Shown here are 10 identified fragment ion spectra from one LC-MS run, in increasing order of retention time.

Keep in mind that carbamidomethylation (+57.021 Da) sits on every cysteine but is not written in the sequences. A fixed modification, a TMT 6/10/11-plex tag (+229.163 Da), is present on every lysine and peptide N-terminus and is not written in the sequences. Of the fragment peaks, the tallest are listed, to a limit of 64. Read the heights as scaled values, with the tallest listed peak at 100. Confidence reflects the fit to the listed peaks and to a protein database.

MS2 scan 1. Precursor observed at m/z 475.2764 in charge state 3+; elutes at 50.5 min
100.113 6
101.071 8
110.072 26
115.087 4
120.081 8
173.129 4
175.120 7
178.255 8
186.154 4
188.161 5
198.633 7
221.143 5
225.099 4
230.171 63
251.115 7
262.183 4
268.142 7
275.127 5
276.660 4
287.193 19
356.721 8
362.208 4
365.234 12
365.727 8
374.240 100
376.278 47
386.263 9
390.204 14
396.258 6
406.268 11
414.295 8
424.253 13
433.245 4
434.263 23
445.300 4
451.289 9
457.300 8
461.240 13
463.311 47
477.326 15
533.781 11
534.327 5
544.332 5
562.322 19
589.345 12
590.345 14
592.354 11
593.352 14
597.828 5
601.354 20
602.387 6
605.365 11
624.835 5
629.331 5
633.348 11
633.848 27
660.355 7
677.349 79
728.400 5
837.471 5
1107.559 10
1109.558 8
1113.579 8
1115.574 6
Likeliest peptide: GFQDQRSK
Estimated confidence: almost certain, 99%
Cleavages seen: 6 of 7
From protein: Glutamate-1-semialdehyde 2,1-aminomutase (hemL, B8G2L6)
Organism: Desulfitobacterium hafniense
Labelled peaks: y1 at 376.278, y2 at 463.311, y4++ at 374.240, b1 at 287.193, b2 at 434.263, b3 at 562.322, b4 at 677.349, y2-H2O at 445.300, y3-NH3 at 602.387, y4-H2O++ at 365.234, y4-NH3++ at 365.727, a2 at 406.268, a3 at 534.327, imm Q at 101.071, imm F at 120.081, cleaved tag at 230.171

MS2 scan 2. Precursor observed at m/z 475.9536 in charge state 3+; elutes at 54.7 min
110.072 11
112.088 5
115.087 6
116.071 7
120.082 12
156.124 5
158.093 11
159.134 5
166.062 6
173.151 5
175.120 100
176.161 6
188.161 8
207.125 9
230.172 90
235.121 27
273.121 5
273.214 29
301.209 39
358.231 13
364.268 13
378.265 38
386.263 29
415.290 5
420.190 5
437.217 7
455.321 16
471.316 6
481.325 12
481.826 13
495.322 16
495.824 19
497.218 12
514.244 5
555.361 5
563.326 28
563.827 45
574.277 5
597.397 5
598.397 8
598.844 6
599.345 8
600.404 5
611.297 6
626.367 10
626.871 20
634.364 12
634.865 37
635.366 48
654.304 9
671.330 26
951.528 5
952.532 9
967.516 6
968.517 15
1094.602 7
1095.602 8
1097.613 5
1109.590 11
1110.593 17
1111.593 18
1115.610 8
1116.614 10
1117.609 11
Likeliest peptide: APKPHFDR
Estimated confidence: almost certain, 99%
Cleavages seen: 5 of 7
From protein: 2,3-bisphosphoglycerate-independent phosphoglycerate mutase (gpmI, B8FXW0)
Organism: Desulfitobacterium hafniense
Labelled peaks: y1 at 175.120, y3 at 437.217, y4 at 574.277, y5 at 671.330, y7++ at 563.326, b1 at 301.209, b3++ at 378.265, b5++ at 495.322, b7++ at 626.367, y1-NH3 at 158.093, y2-NH3 at 273.121, y3-NH3 at 420.190, y5-NH3 at 654.304, a1 at 273.214, internal PHFD at 497.218, internal PKPHFD at 951.528, imm H at 110.072, imm R-NH3 at 112.088, imm F at 120.082, cleaved tag at 230.172, b5++ iso1 at 495.824

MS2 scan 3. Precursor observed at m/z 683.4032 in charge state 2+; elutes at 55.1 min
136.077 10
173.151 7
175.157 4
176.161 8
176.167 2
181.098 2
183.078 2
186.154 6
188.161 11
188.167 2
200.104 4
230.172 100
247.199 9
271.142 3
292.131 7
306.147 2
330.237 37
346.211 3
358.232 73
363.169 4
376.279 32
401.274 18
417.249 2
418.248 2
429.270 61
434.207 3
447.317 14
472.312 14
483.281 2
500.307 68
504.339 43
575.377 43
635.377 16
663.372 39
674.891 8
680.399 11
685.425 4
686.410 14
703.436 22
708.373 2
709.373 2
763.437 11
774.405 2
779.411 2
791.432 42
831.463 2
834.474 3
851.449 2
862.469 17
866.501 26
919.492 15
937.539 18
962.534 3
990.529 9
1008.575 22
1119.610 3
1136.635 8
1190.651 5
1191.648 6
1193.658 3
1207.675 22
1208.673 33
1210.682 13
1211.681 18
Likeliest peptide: QAAYQAGAK
Estimated confidence: almost certain, 99%
Cleavages seen: 8 of 8
From protein: Cell shape-determining protein MreB (mreB, B8FZ06)
Organism: Desulfitobacterium hafniense
Labelled peaks: y1 at 376.279, y2 at 447.317, y3 at 504.339, y4 at 575.377, y5 at 703.436, y6 at 866.501, y7 at 937.539, y8 at 1008.575, b1 at 358.232, b2 at 429.270, b3 at 500.307, b4 at 663.372, b5 at 791.432, b6 at 862.469, b7 at 919.492, b8 at 990.529, y5-NH3 at 686.410, b3-NH3 at 483.281, b5-NH3 at 774.405, a1 at 330.237, a2 at 401.274, a3 at 472.312, a4 at 635.377, a5 at 763.437, a6 at 834.474, a8 at 962.534, precursor-NH3++ at 674.891, internal QA at 200.104, internal YQ at 292.131, internal AAY at 306.147, internal AYQ at 363.169, internal AAYQ at 434.207, imm Y at 136.077, cleaved tag at 230.172

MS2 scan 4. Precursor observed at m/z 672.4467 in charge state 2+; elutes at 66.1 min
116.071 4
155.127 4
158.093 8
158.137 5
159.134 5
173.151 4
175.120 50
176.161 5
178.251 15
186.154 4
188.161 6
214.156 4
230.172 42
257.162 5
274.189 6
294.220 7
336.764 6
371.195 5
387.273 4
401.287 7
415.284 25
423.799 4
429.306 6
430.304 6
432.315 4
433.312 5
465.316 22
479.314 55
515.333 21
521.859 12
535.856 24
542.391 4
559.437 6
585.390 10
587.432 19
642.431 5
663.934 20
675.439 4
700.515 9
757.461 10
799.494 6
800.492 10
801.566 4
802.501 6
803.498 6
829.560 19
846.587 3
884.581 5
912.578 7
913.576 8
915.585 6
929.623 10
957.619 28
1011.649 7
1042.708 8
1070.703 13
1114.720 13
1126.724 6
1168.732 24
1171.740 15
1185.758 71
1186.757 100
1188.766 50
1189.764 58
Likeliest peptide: KIEQIVR
Estimated confidence: almost certain, 99%
Cleavages seen: 6 of 6
From protein: Proline--tRNA ligase (proS, B8FR28)
Organism: Desulfitobacterium hafniense
Labelled peaks: y1 at 175.120, y2 at 274.189, y3 at 387.273, y4 at 515.333, y6 at 757.461, b1 at 587.432, b2 at 700.515, b3 at 829.560, b4 at 957.619, b4++ at 479.314, b5 at 1070.703, b5++ at 535.856, b6++ at 585.390, y1-NH3 at 158.093, y2-NH3 at 257.162, a1 at 559.437, a3 at 801.566, a4 at 929.623, a5 at 1042.708, precursor-NH3++ at 663.934, internal IEQ at 371.195, cleaved tag at 230.172

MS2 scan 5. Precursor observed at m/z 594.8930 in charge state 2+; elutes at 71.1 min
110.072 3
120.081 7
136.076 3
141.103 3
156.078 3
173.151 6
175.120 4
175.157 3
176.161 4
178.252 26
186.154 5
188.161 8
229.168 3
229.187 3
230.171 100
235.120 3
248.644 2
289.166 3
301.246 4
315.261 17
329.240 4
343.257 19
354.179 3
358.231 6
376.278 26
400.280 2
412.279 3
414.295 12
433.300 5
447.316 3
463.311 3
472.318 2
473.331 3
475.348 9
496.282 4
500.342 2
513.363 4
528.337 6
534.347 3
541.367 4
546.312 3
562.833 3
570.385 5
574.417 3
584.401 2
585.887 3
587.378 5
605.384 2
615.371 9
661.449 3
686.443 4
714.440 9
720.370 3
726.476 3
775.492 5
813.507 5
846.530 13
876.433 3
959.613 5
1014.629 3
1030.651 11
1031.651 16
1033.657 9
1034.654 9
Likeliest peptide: IANSVVK
Estimated confidence: almost certain, 99%
Cleavages seen: 6 of 6
From protein: YcdC (Dhaf_1808, B8FQG2)
Organism: Desulfitobacterium hafniense
Labelled peaks: y1 at 376.278, y2 at 475.348, y3 at 574.417, y4 at 661.449, y5 at 775.492, y6 at 846.530, b1 at 343.257, b2 at 414.295, b3 at 528.337, b4 at 615.371, b5 at 714.440, b6 at 813.507, a1 at 315.261, a3 at 500.342, a4 at 587.378, a5 at 686.443, precursor-H2O++ at 585.887, cleaved tag at 230.171

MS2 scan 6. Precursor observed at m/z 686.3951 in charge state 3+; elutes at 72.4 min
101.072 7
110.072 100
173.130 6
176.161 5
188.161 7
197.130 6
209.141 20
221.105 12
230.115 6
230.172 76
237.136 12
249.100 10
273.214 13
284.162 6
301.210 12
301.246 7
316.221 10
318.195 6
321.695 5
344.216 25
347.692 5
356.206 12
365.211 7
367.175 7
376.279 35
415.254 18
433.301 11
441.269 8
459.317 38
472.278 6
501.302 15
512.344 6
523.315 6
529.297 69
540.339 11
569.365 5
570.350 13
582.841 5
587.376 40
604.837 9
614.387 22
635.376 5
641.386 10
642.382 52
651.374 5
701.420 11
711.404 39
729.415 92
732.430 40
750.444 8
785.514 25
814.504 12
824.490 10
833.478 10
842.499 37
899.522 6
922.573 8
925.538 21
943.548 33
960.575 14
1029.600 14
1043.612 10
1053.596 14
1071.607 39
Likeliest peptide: ANNLSITQHVVQM(+15.99)K
Estimated confidence: almost certain, 99%
Cleavages seen: 13 of 13
From protein: YicC family protein (Dhaf_3896, B8FSC4)
Organism: Desulfitobacterium hafniense
Labelled peaks: y1 at 376.279, y2 at 523.315, y3 at 651.374, y4 at 750.444, b1 at 301.210, b2 at 415.254, b3 at 529.297, b4 at 642.382, b5 at 729.415, b6 at 842.499, b7 at 943.548, b8 at 1071.607, b9++ at 604.837, y2-CH4SO at 459.317, y3-CH4SO at 587.376, y4-H2O at 732.430, y5-CH4SO at 785.514, y6-CH4SO at 922.573, b5-H2O at 711.404, b6-H2O at 824.490, b7-H2O at 925.538, b8-H2O at 1053.596, a1 at 273.214, a3 at 501.302, a4 at 614.387, a5 at 701.420, a6 at 814.504, a8 at 1043.612, internal HV-CO at 209.141, internal TQ at 230.115, internal HV at 237.136, internal TQH at 367.175, imm Q at 101.072, imm H at 110.072, cleaved tag at 230.172

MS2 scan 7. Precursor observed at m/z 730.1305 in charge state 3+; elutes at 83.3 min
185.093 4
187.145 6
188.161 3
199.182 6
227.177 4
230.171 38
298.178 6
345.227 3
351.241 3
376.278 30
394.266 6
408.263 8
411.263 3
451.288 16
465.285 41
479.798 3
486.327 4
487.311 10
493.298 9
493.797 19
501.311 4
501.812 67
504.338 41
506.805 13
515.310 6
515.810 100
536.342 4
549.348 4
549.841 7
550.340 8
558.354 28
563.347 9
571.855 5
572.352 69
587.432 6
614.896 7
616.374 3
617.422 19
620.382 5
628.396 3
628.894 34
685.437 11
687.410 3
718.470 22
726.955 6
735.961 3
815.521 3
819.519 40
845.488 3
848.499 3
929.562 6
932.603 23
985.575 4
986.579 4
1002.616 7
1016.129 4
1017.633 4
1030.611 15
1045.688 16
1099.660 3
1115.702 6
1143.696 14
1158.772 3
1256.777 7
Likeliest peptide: KNNNTIIITTIQK
Estimated confidence: almost certain, 99%
Cleavages seen: 12 of 12
From protein: Type I restriction enzyme endonuclease subunit (Dhaf_3955, B8FSI0)
Organism: Desulfitobacterium hafniense
Labelled peaks: y1 at 376.278, y2 at 504.338, y3 at 617.422, y4 at 718.470, y5 at 819.519, y6 at 932.603, y7 at 1045.688, y8 at 1158.772, b1 at 587.432, b2++ at 351.241, b3 at 815.521, b3++ at 408.263, b4 at 929.562, b4++ at 465.285, b5 at 1030.611, b5++ at 515.810, b6 at 1143.696, b6++ at 572.352, b7 at 1256.777, b7++ at 628.894, b8++ at 685.437, b9++ at 735.961, y2-H2O at 486.327, y2-NH3 at 487.311, b5-H2O++ at 506.805, b6-H2O++ at 563.347, b7-NH3++ at 620.382, b9-H2O++ at 726.955, a5 at 1002.616, a6 at 1115.702, internal II-CO at 199.182, internal II at 227.177, cleaved tag at 230.171

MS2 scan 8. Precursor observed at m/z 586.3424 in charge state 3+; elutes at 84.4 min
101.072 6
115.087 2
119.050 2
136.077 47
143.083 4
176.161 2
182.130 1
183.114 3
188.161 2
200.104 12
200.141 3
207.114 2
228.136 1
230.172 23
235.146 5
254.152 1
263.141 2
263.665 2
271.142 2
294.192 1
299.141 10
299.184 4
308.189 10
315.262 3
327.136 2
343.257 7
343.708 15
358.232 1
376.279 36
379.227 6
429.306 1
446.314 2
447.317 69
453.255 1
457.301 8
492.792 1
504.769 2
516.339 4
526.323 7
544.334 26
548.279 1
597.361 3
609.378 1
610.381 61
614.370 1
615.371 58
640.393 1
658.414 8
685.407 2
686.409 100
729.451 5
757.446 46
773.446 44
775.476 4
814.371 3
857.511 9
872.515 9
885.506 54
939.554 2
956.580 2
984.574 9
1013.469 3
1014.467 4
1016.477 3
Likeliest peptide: LNSAAAQVYYAK
Estimated confidence: almost certain, 99%
Cleavages seen: 11 of 11
From protein: tryptophan synthase (Dhaf_0861, B8FX38)
Organism: Desulfitobacterium hafniense
Labelled peaks: y1 at 376.279, y2 at 447.317, y3 at 610.381, y4 at 773.446, y5 at 872.515, b1 at 343.257, b2 at 457.301, b3 at 544.334, b4 at 615.371, b5 at 686.409, b6 at 757.446, b7 at 885.506, b8 at 984.574, b3-H2O at 526.323, b4-H2O at 597.361, a1 at 315.262, a2 at 429.306, a3 at 516.339, a5 at 658.414, a6 at 729.451, a7 at 857.511, a8 at 956.580, internal AA-CO at 115.087, internal AA at 143.083, internal AQ at 200.104, internal QV-CO at 200.141, internal QV at 228.136, internal VY-CO at 235.146, internal VY at 263.141, internal AAQ at 271.142, internal YY-CO at 299.141, internal YY at 327.136, imm Q at 101.072, imm Y at 136.077, cleaved tag at 230.172

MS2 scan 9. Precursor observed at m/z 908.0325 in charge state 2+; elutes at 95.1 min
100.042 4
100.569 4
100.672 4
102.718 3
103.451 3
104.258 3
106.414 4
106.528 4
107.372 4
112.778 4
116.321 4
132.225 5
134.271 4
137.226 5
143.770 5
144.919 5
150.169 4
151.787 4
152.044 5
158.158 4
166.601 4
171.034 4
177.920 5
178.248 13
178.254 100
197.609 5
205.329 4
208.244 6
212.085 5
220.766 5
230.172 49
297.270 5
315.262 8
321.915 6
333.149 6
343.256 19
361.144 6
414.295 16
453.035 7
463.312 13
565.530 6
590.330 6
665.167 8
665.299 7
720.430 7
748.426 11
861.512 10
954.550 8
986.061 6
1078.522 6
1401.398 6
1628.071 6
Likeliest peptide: IAYGNLYNTISK
Estimated confidence: highly likely, 90%
Cleavages seen: 5 of 11
From protein: Transcriptional regulator, CdaR (Dhaf_2070, B8FRW9)
Organism: Desulfitobacterium hafniense
Labelled peaks: y2 at 463.312, y6 at 954.550, b1 at 343.256, b2 at 414.295, b5 at 748.426, b6 at 861.512, a1 at 315.262, a5 at 720.430, cleaved tag at 230.172

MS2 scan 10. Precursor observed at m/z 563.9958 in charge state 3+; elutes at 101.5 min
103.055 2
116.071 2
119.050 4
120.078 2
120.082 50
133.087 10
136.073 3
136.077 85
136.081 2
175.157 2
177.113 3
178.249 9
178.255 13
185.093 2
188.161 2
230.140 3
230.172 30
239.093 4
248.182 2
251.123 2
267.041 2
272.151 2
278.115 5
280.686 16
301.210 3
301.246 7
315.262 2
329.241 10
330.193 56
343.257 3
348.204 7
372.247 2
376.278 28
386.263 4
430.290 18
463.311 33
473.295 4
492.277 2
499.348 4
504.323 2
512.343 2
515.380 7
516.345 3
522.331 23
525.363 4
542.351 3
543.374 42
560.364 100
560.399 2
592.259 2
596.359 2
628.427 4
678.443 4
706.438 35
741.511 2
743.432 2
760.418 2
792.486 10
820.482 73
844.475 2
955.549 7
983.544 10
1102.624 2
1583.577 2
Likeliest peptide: VTLYNYFPSK
Estimated confidence: almost certain, 99%
Cleavages seen: 9 of 9
From protein: Transcriptional regulator, TetR family (Dhaf_0907, B8FY83)
Organism: Desulfitobacterium hafniense
Labelled peaks: y1 at 376.278, y2 at 463.311, y3 at 560.364, y3++ at 280.686, b1 at 329.241, b2 at 430.290, b3 at 543.374, b4 at 706.438, b5 at 820.482, b6 at 983.544, y3-H2O at 542.351, b3-H2O at 525.363, a1 at 301.246, a3 at 515.380, a4 at 678.443, a5 at 792.486, a6 at 955.549, internal PS at 185.093, internal YN at 278.115, imm F at 120.082, imm Y at 136.077, cleaved tag at 230.172

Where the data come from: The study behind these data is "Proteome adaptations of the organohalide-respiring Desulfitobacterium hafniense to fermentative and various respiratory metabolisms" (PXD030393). Derived from Desulfitobacterium hafniense DCB-2. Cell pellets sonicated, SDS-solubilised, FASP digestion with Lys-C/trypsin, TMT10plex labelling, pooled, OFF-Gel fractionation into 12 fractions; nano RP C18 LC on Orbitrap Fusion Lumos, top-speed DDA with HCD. Conditions of this sample: strain: DCB-2; material: cells; extract: OFF-Gel peptide fraction; fraction: 12. Digestion was done with trypsin. How were the spectra acquired? On Orbitrap Fusion Lumos, using HCD.